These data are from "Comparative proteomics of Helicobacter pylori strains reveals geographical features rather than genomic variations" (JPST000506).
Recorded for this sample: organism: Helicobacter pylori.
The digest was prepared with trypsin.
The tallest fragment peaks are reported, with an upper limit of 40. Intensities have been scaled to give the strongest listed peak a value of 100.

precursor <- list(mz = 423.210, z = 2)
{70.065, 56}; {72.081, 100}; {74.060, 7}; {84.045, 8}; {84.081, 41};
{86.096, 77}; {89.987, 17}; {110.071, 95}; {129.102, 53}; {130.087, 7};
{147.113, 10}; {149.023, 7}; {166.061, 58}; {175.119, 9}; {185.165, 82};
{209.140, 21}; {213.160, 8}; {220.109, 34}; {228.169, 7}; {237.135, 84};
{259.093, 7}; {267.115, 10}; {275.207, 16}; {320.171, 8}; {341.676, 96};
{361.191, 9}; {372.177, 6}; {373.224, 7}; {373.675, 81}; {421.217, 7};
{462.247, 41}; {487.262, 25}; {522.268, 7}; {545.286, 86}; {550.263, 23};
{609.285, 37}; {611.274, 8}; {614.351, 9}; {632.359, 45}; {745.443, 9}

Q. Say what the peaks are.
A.
175.12	y1
462.25	y4
609.29	y5
373.68	y6^2+
237.14	b2
545.29	y5-CH4SO
341.68	y6-CH4SO^2+
320.17	b3-CH4SO
209.14	a2
72.08	immonium V
110.07	immonium H

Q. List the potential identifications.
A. VHM[Oxidation]VMGR
Confidence in the match: 0.90
Close rivals: VHMVM[Oxidation]GR (confidence 0.05)
Too few site-determining ions to place the modification firmly.